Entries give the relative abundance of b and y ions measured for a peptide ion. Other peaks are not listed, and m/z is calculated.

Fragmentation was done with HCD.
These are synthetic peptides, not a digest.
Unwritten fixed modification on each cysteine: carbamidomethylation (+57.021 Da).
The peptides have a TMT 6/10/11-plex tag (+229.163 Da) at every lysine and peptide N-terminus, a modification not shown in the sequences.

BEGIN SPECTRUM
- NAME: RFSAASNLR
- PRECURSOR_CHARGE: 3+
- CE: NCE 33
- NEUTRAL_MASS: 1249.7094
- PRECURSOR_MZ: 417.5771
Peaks
175.119|51% (y1)
193.639|19% (b1++)
267.173|6% (b2++)
288.203|6% (y2)
310.690|9% (b3++)
346.208|4% (b4++)
381.727|10% (b5++)
386.271|3% (b1)
402.246|14% (y3)
425.243|24% (b6++)
482.264|100% (b7++)
489.278|50% (y4)
538.806|19% (b8++)
560.315|43% (y5)
631.352|16% (y6)
718.384|9% (y7)
849.478|3% (b6)
865.453|6% (y8)
963.521|7% (b7)
END SPECTRUM

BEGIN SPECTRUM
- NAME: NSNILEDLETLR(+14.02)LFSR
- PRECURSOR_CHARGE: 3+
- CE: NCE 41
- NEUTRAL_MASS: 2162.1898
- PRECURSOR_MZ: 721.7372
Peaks
175.119|39% (y1)
262.151|6% (y2)
344.213|22% (b1)
403.256|16% (y6++)
409.219|15% (y3)
431.245|22% (b2)
453.780|23% (y7++)
518.301|5% (y8++)
522.303|27% (y4)
545.288|100% (b3)
574.843|60% (y9++)
632.356|12% (y10++)
658.372|79% (b4)
753.420|5% (y12++)
771.456|26% (b5)
809.962|6% (y13++)
900.499|14% (b6)
910.499|6% (y15++)
995.046|12% (b15++)
1015.526|49% (b7)
END SPECTRUM

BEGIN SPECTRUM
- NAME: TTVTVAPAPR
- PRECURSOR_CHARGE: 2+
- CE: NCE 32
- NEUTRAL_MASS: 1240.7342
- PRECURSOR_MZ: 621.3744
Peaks
175.119|15% (y1)
256.153|4% (y5++)
272.172|14% (y2)
331.218|27% (b1)
432.266|21% (b2)
440.262|21% (y4)
511.299|18% (y5)
531.334|22% (b3)
610.367|15% (y6)
632.382|40% (b4)
711.415|39% (y7)
731.450|50% (b5)
802.487|100% (b6)
810.483|26% (y8)
899.540|5% (b7)
911.531|56% (y9)
970.577|42% (b8)
1067.630|7% (b9)
END SPECTRUM

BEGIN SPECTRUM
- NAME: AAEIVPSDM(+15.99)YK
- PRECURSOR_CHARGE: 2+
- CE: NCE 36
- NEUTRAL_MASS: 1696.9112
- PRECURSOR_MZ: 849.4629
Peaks
301.207|25% (b1)
372.244|20% (b2)
376.276|23% (y1)
493.247|3% (y6++)
501.287|85% (b3)
539.339|11% (y2)
614.371|97% (b4)
686.374|9% (y3)
713.440|100% (b5)
801.401|2% (y4)
810.492|1% (b6)
888.433|1% (y5)
897.524|2% (b7)
985.486|26% (y6)
1012.551|19% (b8)
1084.555|7% (y7)
1197.639|2% (y8)
1397.718|2% (y10)
END SPECTRUM

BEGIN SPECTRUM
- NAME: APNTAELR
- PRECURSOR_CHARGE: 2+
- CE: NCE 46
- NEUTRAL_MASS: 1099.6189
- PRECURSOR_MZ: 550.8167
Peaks
175.119|100% (y1)
288.203|61% (y2)
301.207|45% (b1)
417.246|3% (y3)
512.303|22% (b3)
589.330|6% (y5)
613.351|26% (b4)
684.388|12% (b5)
703.373|4% (y6)
800.426|24% (y7)
813.430|11% (b6)
END SPECTRUM

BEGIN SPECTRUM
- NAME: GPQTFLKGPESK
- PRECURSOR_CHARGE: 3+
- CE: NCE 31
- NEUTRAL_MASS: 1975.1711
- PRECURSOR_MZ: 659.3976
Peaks
287.192|40% (b1)
345.205|3% (y4++)
376.276|19% (y1)
384.244|2% (b2)
463.308|36% (y2)
512.303|11% (b3)
552.345|38% (y6++)
592.350|6% (y3)
608.887|26% (y7++)
613.351|17% (b4)
615.884|100% (b7++)
644.395|53% (b8++)
682.421|18% (y8++)
689.403|44% (y4)
692.921|2% (b9++)
732.945|20% (y9++)
746.425|87% (y5)
757.443|32% (b10++)
760.419|20% (b5)
796.974|3% (y10++)
800.959|9% (b11++)
845.501|44% (y11++)
873.503|18% (b6)
1103.682|13% (y6)
1216.767|4% (y7)
1230.761|4% (b7)
1287.782|2% (b8)
1363.835|3% (y8)
1464.883|2% (y9)
END SPECTRUM

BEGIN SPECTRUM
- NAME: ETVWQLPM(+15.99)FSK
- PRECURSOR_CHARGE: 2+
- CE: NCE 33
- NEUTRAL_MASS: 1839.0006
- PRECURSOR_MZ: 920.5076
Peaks
359.213|36% (b1)
376.276|22% (y1)
427.736|4% (y5++)
460.260|41% (b2)
463.308|24% (y2)
559.329|73% (b3)
610.376|15% (y3)
745.408|41% (b4)
757.412|2% (y4)
854.464|60% (y5)
873.467|100% (b5)
967.548|14% (y6)
986.551|79% (b6)
1083.604|1% (b7)
1095.607|6% (y7)
1281.686|8% (y8)
1380.755|2% (y9)
1481.802|1% (y10)
END SPECTRUM

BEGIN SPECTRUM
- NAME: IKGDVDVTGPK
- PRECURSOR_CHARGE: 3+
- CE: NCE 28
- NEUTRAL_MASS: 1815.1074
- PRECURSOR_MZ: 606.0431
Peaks
237.168|5% (y2++)
316.202|2% (y4++)
343.254|3% (b1)
350.760|2% (b2++)
376.276|4% (y1)
436.784|83% (b4++)
473.328|18% (y2)
486.318|15% (b5++)
530.350|25% (y3)
543.832|100% (b6++)
593.366|48% (b7++)
631.398|31% (y4)
643.890|34% (b8++)
672.400|20% (b9++)
730.466|24% (y5)
737.438|4% (y10++)
845.493|6% (y6)
944.561|16% (y7)
END SPECTRUM

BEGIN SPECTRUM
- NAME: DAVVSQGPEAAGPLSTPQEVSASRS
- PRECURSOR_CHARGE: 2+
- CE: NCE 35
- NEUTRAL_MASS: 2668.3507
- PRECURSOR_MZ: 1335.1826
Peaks
262.151|3% (y2)
345.197|39% (b1)
349.183|7% (y3)
416.234|57% (b2)
420.220|9% (y4)
507.252|17% (y5)
515.303|100% (b3)
606.321|18% (y6)
614.371|73% (b4)
701.403|35% (b5)
735.363|6% (y7)
829.462|33% (b6)
863.422|2% (y8)
886.483|30% (b7)
892.445|1% (y18++)
960.474|47% (y9)
1061.522|13% (y10)
1112.578|16% (b9)
1148.554|17% (y11)
1183.616|18% (b10)
1254.653|16% (b11)
1261.638|3% (y12)
1282.661|6% (b24++)
1311.674|10% (b12)
1358.691|16% (y13)
1415.713|24% (y14)
1486.750|16% (y15)
1557.787|10% (y16)
1709.891|3% (b16)
1783.882|9% (y18)
1840.904|14% (y19)
1968.962|2% (y20)
END SPECTRUM